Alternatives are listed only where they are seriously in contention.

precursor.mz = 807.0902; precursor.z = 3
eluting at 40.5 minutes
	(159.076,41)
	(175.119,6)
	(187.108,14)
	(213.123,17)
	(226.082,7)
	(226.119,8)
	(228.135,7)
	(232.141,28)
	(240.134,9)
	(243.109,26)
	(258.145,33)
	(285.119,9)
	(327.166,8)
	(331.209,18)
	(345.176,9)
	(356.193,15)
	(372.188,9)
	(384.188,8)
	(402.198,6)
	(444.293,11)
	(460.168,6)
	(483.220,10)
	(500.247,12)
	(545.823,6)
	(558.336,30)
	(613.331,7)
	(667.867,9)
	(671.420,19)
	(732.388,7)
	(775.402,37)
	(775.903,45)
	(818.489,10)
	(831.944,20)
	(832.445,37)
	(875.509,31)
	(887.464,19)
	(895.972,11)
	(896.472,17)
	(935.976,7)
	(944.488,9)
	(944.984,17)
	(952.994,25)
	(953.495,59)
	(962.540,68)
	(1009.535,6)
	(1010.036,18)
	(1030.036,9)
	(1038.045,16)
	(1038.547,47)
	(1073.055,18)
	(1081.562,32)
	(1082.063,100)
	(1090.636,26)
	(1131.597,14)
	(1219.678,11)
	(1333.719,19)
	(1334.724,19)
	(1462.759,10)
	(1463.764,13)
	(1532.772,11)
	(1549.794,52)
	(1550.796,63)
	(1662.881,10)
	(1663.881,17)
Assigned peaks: 159.076 b(2); 175.119 y(1); 187.108 VS internal; 228.135 LN internal; 232.141 y(2); 240.134 b(3)-H2O; 243.109 NQ internal; 258.145 b(3); 327.166 b(4)-H2O; 331.209 y(3); 345.176 b(4); 356.193 LNQ internal; 372.188 NEK internal; 384.188 b(5)-H2O; 402.198 b(5); 444.293 y(4); 460.168 SENE internal; 545.823 y(10)++; 558.336 y(5); 671.420 y(6); 775.402 y(14)++; 775.903 y(14)++ 13C; 818.489 y(7); 831.944 y(15)++; 832.445 y(15)++ 13C; 875.509 y(8); 887.464 y(16)-NH3++; 895.972 y(16)++; 896.472 y(16)++ 13C; 944.488 y(17)-NH3++; 944.984 y(17)-NH3++ 13C; 952.994 y(17)++; 962.540 y(9); 1009.535 y(18)++; 1038.045 y(19)++; 1073.055 y(20)-NH3++; 1081.562 y(20)++; 1090.636 y(10); 1219.678 y(11); 1333.719 y(12); 1334.724 y(12) 13C; 1462.759 y(13); 1463.764 y(13) 13C; 1532.772 y(14)-NH3; 1549.794 y(14); 1550.796 y(14) 13C; 1662.881 y(15); 1663.881 y(15) 13C
Match: SAVSGLNQISENEKSGFINLVGR
Estimated probability: 99%
Also possible: none
Cleavages seen: 21 of 22
Protein match: UTP--glucose-1-phosphate uridylyltransferase (BVRB_4g096640, A0A0J8BDJ4)
Taxon: Beta vulgaris
Neutral mass: 2418.249 Da
Order not shown by the fragments: S1-A2

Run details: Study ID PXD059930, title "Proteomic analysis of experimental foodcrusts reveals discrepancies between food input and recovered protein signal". Proteins were cut into peptides with trypsin. The fragmentation method was HCD, and the measurements were made on Orbitrap Fusion.